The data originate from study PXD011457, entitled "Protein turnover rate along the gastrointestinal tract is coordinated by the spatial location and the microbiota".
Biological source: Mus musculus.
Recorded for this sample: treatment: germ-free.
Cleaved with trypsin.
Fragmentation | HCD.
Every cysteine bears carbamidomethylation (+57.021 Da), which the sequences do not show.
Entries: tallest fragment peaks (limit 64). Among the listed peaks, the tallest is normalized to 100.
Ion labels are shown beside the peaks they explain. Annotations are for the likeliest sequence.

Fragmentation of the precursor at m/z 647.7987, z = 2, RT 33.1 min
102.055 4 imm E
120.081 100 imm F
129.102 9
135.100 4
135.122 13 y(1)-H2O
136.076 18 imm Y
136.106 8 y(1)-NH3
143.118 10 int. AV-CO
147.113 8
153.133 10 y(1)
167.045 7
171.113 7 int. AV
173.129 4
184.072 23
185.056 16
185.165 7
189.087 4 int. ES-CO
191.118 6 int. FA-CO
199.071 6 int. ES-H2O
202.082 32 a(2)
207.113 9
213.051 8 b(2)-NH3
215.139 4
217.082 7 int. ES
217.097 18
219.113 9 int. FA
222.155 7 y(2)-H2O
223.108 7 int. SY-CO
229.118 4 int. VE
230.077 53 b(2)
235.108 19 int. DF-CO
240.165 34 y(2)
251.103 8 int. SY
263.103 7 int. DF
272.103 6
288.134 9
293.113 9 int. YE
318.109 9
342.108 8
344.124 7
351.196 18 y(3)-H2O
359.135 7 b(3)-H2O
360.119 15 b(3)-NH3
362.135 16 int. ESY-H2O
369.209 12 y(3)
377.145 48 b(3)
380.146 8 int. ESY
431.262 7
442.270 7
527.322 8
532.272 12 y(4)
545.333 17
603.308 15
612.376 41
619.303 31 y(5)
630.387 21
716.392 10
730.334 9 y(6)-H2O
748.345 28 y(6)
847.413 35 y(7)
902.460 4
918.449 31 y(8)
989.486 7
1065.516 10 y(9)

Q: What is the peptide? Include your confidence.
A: NDFAVESYESK(+6.02) (prob. 0.99)

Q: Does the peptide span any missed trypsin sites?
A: Missed sites: 0.